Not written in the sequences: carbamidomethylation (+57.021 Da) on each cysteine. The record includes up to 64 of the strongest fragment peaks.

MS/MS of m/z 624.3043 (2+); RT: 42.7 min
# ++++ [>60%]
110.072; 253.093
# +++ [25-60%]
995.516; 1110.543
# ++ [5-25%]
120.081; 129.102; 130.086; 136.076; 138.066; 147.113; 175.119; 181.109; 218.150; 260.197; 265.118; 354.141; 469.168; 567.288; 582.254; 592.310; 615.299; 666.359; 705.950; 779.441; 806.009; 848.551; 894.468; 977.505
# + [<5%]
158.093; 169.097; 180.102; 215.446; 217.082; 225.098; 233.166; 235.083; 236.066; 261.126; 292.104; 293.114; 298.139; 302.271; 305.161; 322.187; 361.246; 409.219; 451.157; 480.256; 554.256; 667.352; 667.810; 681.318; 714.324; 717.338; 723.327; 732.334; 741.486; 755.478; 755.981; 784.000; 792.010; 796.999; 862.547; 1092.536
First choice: HDTDLVSASFR - 99%
Modified residues: none
Chemical formula: C53H82N16O19
Mass error: -0.1 ppm
Intensity explained: 72%
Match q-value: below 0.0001
Protein match: NADP-dependent oxidoreductase domain-containing protein (Esi_0341_0018, D7FYC6)
Organism: Ectocarpus siliculosus
Residues the ladder does not order: none
Labelled peaks: 175.119 -> y1; 322.187 -> y2; 409.219 -> y3; 480.256 -> y4; 567.288 -> y5; 666.359 -> y6; 779.441 -> y7; 894.468 -> y8; 995.516 -> y9; 1110.543 -> y10; 253.093 -> b2; 354.141 -> b3; 469.168 -> b4; 582.254 -> b5; 681.318 -> b6; 158.093 -> y1-17; 305.161 -> y2-17; 977.505 -> y9-18; 1092.536 -> y10-18; 235.083 -> b2-18; 451.157 -> b4-18; 225.098 -> a2; 554.256 -> a5; 615.299 -> parent-18(2+); 217.082 -> int(DT); 110.072 -> imm(H); 120.081 -> imm(F)

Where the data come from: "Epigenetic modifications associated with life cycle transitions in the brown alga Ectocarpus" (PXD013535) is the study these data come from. The sample was prepared from Ectocarpus siliculosus. Experimental condition: strain: Ec32; material: histones from isolated nuclei; extract: acid-extracted histones, SDS-PAGE gel band, protease digest. The digest was prepared with trypsin. Fragmentation was carried out by HCD, with Q Exactive HF-X as the instrument.